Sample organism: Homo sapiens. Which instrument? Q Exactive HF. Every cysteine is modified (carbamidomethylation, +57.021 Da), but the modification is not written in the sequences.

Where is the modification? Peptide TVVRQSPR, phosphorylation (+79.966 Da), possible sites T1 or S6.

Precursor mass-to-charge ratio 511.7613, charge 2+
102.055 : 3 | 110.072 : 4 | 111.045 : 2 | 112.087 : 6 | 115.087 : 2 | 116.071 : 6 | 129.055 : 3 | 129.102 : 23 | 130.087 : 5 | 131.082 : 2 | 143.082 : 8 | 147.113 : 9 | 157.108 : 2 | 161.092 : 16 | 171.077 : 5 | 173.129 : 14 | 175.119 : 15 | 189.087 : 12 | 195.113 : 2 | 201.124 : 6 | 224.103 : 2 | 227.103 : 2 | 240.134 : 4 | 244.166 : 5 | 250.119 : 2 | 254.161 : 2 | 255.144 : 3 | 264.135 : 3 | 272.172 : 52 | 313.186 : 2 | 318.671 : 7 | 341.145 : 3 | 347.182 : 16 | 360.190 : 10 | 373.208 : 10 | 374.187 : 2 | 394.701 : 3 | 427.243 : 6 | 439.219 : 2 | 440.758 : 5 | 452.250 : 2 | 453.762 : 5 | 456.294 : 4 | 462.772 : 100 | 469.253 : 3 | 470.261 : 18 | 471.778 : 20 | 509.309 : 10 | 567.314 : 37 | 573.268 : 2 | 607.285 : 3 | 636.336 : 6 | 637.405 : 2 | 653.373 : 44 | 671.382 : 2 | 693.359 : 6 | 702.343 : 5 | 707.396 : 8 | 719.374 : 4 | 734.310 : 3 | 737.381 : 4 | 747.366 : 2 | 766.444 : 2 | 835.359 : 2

It sits on S6: TVVRQS[Phospho]PR. Agreement with b2 at 201.124 and b4 at 456.294 is found for S6 but not for T1.

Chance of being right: 99%
Annotation: 112.087 [Imm-R-NH3]; 157.108 [y1-H2O]; 173.129 [a2]; 175.119 [y1]; 201.124 [b2]; 254.161 [y2-H2O]; 255.144 [y2-NH3]; 272.172 [y2]; 313.186 [y5-H3PO4^2+]; 452.250 [y7-H2O^2+]; 456.294 [b4]; 462.772 [p-H3PO4^2+]; 469.253 [y4-H3PO4]; 567.314 [b5-NH3]; 653.373 [b6-H3PO4]; 734.310 [b6-NH3]